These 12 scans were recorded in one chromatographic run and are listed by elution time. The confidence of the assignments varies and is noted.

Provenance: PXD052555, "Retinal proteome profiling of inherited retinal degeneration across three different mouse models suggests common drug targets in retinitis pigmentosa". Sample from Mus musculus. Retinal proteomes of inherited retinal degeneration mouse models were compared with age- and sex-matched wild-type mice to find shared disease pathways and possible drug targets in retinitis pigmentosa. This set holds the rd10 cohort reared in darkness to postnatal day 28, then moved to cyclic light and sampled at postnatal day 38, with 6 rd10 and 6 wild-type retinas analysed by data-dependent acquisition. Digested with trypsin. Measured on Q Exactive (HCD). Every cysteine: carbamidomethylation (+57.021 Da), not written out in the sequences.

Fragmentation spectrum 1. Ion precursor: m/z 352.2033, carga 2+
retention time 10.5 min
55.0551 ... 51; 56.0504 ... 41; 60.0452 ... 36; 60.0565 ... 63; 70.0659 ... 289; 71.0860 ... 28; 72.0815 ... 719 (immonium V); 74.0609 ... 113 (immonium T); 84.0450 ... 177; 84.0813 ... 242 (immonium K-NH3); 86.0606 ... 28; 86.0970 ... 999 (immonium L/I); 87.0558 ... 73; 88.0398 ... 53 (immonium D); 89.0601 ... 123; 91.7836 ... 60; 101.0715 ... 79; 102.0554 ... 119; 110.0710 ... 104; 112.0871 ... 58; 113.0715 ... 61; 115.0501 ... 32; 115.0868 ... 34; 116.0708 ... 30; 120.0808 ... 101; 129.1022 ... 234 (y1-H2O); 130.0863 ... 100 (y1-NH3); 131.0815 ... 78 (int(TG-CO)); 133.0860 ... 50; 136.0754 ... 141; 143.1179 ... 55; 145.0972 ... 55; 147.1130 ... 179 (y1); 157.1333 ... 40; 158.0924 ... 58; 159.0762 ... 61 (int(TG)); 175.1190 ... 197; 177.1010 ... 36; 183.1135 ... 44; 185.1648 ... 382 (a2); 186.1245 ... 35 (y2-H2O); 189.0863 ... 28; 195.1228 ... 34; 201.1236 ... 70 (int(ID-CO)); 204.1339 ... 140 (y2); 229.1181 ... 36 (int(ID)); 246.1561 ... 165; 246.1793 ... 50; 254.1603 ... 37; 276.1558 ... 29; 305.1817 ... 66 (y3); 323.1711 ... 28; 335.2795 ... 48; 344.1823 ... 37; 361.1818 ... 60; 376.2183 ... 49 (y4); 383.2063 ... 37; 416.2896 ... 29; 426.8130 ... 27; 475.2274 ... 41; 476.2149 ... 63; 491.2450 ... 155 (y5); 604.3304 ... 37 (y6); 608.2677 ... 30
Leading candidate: VIDATGK [fairly high, 95%]
Formula: C30H54N8O11; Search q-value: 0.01

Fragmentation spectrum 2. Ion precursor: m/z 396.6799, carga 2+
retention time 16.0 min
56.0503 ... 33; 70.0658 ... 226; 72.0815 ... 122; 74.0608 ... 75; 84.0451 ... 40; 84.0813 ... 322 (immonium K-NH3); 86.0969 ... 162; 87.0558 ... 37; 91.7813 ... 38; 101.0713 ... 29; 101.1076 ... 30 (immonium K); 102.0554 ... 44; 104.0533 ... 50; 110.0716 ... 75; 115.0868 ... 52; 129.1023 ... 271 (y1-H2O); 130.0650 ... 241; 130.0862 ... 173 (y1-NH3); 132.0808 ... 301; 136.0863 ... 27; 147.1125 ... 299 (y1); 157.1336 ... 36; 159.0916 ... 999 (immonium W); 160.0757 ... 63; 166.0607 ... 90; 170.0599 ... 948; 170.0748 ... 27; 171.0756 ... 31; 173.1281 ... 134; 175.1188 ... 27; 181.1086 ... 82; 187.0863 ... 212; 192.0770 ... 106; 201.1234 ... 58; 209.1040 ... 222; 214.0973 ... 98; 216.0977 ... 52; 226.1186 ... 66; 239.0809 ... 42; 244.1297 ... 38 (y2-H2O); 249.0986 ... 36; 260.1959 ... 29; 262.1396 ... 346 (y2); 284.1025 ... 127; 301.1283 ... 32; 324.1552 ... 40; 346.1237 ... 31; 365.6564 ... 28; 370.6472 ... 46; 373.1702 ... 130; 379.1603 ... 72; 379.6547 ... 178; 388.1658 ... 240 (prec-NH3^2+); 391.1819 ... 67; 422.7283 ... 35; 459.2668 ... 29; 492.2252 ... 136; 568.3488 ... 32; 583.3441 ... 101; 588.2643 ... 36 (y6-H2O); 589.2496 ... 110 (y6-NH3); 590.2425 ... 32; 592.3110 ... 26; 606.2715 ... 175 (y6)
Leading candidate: WADSADK [low, 40%]

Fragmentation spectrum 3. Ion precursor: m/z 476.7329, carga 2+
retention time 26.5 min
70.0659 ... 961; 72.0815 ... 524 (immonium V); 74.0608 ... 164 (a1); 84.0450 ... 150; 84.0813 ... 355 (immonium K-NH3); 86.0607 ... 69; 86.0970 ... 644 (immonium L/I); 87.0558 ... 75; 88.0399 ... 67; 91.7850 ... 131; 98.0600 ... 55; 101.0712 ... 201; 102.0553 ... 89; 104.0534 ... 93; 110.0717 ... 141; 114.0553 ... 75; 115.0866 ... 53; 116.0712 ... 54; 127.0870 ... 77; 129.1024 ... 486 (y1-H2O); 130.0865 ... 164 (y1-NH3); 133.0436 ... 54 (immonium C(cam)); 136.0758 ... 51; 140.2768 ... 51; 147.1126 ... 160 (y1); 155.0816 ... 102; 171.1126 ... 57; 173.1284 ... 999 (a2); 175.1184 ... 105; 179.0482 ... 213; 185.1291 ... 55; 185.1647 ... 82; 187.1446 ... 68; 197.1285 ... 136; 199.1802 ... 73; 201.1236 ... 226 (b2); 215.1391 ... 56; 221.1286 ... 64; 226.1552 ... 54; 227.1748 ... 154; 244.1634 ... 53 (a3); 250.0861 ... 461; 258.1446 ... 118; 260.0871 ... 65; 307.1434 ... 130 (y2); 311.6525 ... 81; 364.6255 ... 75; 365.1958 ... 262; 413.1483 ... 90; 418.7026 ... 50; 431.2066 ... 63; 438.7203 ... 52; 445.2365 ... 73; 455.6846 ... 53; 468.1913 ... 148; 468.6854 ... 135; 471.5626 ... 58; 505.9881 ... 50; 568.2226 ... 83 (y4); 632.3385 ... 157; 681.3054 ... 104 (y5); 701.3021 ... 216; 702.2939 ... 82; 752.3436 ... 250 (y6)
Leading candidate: TVALCTCK [high, 99%]
Formula: C38H69N11O13S2; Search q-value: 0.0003

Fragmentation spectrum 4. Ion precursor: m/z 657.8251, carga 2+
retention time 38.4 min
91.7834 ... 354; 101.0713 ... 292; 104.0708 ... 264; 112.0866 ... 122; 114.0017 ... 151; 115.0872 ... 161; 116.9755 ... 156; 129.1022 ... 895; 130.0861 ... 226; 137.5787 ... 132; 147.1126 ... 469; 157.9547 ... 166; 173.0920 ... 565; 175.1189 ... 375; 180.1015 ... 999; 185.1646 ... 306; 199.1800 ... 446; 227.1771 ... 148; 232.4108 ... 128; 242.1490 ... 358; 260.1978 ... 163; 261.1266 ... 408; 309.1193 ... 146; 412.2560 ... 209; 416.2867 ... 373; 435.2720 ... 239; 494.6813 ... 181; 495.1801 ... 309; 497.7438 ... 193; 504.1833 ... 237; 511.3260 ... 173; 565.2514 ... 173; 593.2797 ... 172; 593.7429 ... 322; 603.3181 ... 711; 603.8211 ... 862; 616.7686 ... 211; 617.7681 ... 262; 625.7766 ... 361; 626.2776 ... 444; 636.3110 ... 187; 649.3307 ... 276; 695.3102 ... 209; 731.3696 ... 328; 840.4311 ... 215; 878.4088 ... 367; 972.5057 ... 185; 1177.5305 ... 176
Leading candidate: unknown

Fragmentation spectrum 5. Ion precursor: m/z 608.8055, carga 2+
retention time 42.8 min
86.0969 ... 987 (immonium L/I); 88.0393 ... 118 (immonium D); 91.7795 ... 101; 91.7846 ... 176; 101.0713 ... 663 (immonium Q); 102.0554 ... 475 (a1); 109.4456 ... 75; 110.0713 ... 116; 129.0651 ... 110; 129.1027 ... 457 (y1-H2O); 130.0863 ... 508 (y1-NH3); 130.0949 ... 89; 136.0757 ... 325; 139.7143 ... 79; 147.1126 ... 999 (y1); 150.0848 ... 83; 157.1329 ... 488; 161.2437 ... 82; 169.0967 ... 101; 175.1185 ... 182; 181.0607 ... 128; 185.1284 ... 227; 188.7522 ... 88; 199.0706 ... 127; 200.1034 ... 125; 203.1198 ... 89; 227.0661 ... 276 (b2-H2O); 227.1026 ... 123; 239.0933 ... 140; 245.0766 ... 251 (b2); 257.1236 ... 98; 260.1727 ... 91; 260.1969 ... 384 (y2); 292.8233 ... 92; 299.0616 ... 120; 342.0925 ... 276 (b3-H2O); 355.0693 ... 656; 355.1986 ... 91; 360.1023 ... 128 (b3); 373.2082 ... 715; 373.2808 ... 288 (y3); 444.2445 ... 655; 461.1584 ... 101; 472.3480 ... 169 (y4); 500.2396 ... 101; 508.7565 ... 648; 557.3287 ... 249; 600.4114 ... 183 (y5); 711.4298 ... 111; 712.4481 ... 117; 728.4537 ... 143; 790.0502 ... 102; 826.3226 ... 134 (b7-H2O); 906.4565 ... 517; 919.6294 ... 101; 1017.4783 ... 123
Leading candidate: EDDEQQVIIK [high, 99%]
Formula: C51H85N13O21; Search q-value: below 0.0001

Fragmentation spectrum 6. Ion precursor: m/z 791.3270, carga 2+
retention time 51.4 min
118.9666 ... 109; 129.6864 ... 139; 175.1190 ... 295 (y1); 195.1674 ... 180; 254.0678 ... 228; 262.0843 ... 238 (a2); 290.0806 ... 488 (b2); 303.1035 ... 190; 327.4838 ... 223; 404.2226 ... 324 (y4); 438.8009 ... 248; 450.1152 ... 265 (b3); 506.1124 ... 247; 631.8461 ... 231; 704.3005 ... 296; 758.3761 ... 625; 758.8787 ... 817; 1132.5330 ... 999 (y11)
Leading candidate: CECPNGMTLDATGR [fairly high, 90%]
Formula: C60H100N20O24S3; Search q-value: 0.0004

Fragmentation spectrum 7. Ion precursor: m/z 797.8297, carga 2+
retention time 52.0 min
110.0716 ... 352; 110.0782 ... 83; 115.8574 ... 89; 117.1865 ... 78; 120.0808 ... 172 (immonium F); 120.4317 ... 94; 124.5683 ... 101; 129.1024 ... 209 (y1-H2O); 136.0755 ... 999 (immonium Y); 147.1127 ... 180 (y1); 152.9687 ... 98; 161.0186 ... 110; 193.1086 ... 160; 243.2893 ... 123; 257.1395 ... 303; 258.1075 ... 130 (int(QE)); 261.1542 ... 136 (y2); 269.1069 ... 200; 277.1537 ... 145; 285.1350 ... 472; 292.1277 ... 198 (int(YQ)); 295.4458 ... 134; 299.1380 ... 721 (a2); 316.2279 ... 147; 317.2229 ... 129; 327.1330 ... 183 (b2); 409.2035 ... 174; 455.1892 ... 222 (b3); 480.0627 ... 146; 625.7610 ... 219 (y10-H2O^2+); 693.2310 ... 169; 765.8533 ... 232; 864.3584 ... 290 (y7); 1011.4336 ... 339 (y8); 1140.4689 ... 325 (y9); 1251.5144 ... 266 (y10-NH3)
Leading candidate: YYQEFEDTEENK [high, 99%]
Formula: C70H95N15O28; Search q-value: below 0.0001

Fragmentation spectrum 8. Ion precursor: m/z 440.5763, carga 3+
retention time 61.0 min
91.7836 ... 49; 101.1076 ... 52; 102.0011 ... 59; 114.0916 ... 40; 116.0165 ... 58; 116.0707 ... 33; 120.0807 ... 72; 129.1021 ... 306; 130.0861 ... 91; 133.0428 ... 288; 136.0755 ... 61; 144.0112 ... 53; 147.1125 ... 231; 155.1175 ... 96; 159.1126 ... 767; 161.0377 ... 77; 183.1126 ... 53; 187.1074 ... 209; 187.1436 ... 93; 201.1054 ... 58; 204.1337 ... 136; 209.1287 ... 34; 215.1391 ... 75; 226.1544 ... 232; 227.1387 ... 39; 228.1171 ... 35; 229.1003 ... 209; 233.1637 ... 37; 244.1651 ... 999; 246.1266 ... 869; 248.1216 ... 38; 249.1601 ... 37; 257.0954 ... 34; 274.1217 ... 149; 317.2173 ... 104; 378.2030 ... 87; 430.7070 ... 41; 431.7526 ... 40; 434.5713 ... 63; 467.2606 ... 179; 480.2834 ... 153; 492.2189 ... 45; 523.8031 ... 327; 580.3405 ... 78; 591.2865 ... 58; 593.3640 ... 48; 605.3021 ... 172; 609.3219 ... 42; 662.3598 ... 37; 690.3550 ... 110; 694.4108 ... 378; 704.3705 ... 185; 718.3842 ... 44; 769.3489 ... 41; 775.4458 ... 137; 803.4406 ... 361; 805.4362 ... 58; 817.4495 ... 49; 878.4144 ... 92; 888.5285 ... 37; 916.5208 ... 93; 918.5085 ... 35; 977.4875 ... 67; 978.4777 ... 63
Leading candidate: none found

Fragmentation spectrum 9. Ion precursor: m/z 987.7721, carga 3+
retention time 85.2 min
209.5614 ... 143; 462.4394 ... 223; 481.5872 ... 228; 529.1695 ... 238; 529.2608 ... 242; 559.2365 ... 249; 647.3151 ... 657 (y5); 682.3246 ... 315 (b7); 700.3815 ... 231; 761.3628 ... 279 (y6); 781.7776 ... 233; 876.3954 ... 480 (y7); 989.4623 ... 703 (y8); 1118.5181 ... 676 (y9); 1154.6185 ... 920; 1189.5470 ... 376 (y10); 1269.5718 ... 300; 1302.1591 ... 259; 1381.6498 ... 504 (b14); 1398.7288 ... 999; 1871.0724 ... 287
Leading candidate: ASHLGSELGGTEELCCAAELDNPM[Oxidation]QQK [fairly high, 90%]
Formula: C119H193N35O47S3; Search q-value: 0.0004

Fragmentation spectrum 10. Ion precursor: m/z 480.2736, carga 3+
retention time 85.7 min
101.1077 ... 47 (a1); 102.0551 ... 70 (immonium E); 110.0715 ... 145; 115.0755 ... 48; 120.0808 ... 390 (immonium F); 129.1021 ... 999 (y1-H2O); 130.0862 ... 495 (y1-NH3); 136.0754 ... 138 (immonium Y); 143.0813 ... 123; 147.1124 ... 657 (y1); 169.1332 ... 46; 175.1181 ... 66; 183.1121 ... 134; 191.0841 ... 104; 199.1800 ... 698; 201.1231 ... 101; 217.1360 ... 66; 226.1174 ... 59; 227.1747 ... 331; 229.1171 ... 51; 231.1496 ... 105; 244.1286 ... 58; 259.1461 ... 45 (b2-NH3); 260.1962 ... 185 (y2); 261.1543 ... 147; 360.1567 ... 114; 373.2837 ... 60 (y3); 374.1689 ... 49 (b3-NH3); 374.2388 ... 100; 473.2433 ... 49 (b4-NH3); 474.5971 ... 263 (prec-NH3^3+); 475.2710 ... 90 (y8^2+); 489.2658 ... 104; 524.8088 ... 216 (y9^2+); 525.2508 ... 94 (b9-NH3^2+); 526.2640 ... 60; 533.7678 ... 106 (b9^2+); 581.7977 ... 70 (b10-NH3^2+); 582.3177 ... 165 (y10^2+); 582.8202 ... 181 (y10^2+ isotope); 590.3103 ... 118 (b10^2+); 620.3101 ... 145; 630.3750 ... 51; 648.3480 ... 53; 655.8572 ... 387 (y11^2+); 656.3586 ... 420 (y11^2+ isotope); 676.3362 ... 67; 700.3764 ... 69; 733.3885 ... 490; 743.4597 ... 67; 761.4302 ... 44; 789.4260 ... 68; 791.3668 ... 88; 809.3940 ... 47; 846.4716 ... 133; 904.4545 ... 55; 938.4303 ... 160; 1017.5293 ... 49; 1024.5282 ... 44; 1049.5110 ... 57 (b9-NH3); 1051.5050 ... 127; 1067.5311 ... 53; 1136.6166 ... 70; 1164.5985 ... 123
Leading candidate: KFDVGRAYELLK [high, 99%]
Formula: C67H107N17O18; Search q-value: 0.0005
Likely interfering peptide: ILLMDLNK (2+), giving 227.1747 is b2 | 261.1543 is y2 | 374.2388 is y3 | 489.2658 is y4 | 620.3101 is y5 | 733.3885 is y6 | 846.4716 is y7

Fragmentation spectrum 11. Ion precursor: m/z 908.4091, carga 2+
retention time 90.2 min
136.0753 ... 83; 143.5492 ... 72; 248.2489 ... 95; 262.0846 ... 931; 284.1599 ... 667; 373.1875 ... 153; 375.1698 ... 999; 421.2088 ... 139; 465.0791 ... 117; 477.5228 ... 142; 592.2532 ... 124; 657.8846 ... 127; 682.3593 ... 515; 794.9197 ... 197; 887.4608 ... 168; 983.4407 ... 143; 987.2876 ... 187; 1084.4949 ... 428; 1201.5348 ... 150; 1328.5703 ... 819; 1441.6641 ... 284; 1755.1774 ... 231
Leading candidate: not identified

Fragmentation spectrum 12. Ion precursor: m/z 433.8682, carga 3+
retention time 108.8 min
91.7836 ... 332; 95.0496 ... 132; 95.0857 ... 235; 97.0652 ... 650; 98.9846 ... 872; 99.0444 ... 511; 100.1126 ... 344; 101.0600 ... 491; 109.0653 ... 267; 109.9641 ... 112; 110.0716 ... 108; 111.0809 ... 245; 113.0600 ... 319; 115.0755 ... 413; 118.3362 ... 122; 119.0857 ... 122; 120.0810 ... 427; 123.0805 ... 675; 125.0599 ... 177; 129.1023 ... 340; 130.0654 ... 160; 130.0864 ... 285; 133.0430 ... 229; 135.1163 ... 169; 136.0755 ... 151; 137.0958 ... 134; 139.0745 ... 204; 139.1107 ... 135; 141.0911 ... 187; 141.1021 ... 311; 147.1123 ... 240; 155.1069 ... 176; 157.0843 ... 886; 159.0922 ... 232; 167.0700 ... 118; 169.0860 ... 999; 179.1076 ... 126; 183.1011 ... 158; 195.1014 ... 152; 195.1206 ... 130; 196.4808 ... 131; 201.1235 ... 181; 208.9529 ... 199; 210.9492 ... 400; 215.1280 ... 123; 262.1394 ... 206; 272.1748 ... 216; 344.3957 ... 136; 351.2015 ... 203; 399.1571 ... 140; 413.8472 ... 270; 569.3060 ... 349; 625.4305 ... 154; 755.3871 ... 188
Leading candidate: unassigned